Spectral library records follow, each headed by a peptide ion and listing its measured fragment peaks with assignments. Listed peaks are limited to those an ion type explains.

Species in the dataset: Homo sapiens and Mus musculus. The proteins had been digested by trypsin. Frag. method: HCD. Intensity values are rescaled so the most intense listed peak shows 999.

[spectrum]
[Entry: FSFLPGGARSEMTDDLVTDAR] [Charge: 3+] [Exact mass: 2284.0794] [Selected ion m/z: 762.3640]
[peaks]
120.081 400 [imm. F]
175.119 23 [y1]
207.113 55 [a2]
217.096 27 [b2-18]
233.165 33 [FL-28 internal]
235.108 71 [b2]
246.156 175 [y2]
261.157 25 [FL internal]
364.165 237 [b3-18]
382.175 64 [b3]
462.233 18 [y4]
467.262 27 [a4]
495.259 19 [b4]
561.302 26 [y5]
674.381 32 [y6]
789.409 29 [y7]
847.388 62 [y16^2]
886.916 30 [y17-18^2]
887.408 48 [y8-17]
895.921 999 [y17^2]
952.461 94 [y18^2]
1026.008 75 [y19^2]
1069.524 51 [y20^2]
Confidence in the match: 99%

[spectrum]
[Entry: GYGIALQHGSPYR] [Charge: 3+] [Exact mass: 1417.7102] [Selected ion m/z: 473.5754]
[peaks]
110.071 152 [imm. H]
136.075 741 [imm. Y]
143.118 243 [GI-28 internal]
157.133 79 [IA-28 internal]
171.113 135 [GI internal]
175.118 127 [y1]
185.128 61 [IA internal]
193.097 999 [a2]
221.091 160 [b2]
242.150 237 [LQ internal]
278.114 84 [b3]
358.677 199 [y6^2]
413.700 95 [y7-18^2]
414.193 119 [y7-17^2]
422.708 50 [y7^2]
435.235 66 [y3]
479.248 98 [y8^2]
514.767 212 [y9^2]
522.266 58 [y4]
579.288 336 [y5]
599.818 279 [y11^2]
716.346 469 [y6]
827.377 48 [y7-17]
844.405 239 [y7]
957.486 85 [y8]
1028.522 108 [y9]
Confidence in the match: 99%

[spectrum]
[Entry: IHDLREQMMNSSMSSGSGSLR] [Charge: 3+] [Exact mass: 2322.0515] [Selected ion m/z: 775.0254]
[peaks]
110.071 305 [imm. H]
251.151 535 [b2]
366.177 167 [b3]
446.735 285 [b7^2]
512.257 281 [b8^2]
576.308 348 [y6]
577.775 247 [b9^2]
634.794 275 [b10^2]
663.341 537 [y7]
669.300 167 [b11-18^2]
678.311 221 [b11^2]
712.823 371 [b12-18^2]
737.331 149 [y20^3]
737.665 310 [y20^3 M+1]
750.372 999 [y8]
769.031 139 [precursor-18^3]
769.349 138 [precursor-17^3]
778.840 127 [b13-17^2]
881.416 559 [y9]
892.460 133 [b7]
968.444 442 [y10]
979.451 383 [y18^2]
1023.506 236 [b8]
1027.944 124 [y19-18^2]
1028.448 198 [y19-17^2]
1036.968 849 [y19^2]
1055.471 421 [y11]
1105.495 162 [y20^2]
1154.539 186 [b9]
1169.519 262 [y12]
Confidence in the match: 99%

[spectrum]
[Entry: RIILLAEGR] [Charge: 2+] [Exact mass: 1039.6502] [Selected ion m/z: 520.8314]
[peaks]
112.087 195 [imm. R-17]
157.109 149 [y1-18]
158.093 202 [y1-17]
175.119 598 [y1]
232.140 757 [y2]
512.319 999 [precursor-17^2]
609.447 158 [b5]
658.388 132 [y6]
680.484 214 [b6]
771.468 188 [y7]
781.531 207 [a7]
809.523 615 [b7]
884.558 392 [y8]
Confidence in the match: 99%